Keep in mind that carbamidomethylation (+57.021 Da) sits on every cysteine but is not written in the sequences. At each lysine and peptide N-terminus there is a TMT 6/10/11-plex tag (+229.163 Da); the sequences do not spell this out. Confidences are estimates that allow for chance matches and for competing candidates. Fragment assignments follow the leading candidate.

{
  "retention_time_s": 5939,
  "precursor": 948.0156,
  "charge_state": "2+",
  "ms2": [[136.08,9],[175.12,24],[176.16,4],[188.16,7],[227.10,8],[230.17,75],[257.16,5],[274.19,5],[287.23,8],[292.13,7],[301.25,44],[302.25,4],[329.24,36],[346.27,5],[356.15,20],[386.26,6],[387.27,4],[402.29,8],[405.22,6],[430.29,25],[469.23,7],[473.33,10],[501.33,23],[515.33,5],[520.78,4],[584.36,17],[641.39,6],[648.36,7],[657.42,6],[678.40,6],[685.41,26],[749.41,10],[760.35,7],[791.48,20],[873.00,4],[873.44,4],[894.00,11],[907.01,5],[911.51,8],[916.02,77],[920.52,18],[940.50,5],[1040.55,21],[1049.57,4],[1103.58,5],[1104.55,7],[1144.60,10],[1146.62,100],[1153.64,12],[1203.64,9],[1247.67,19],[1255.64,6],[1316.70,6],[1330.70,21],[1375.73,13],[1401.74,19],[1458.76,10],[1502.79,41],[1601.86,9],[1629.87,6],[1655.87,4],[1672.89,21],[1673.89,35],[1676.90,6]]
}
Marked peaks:
175.12: y1 +R
274.19: y2 +V
387.27: y3 +I
515.33: y4 +Q
678.40: y5 +Y
791.48: y6 +L
920.52: y7 +E
1049.57: y8 +E
1146.62: y9 +P
1247.67: y10 +T
329.24: b1 +V
430.29: b2 +T
501.33: b3 +A
648.36: b4 +M(+15.99)
749.41: b5 +T
1104.55: b8 +PEE
257.16: y2-NH3
1330.70: y11-CH4SO
1401.74: y12-CH4SO
1502.79: y13-CH4SO
584.36: b4-CH4SO
685.41: b5-CH4SO
911.51: b7-CH4SO
1040.55: b8-CH4SO
1153.64: b9-CH4SO
1316.70: b10-CH4SO
301.25: a1
402.29: a2
473.33: a3
916.02: parent-CH4SO²⁺
356.15: internal PEE
405.22: internal LYQ
469.23: internal PEEL
760.35: internal PEELYQ
136.08: imm Y
230.17: intact tag
Candidate: VTAM(+15.99)TPEELYQIVR
Chance of being right: 99%
Calculated monoisotopic mass: 1894.0073 Da | Precursor mass error: +4.9 ppm | Matched intensity: 77% | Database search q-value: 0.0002 | Taxon: Desulfitobacterium hafniense

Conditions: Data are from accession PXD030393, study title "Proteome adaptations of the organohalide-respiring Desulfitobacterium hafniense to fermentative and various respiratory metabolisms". Species: Desulfitobacterium hafniense DCB-2. Sample conditions: strain: DCB-2; material: cells; extract: OFF-Gel peptide fraction; fraction: 02. Cleaved with trypsin. For these measurements the instrument was Orbitrap Fusion Lumos and fragmentation was done by HCD.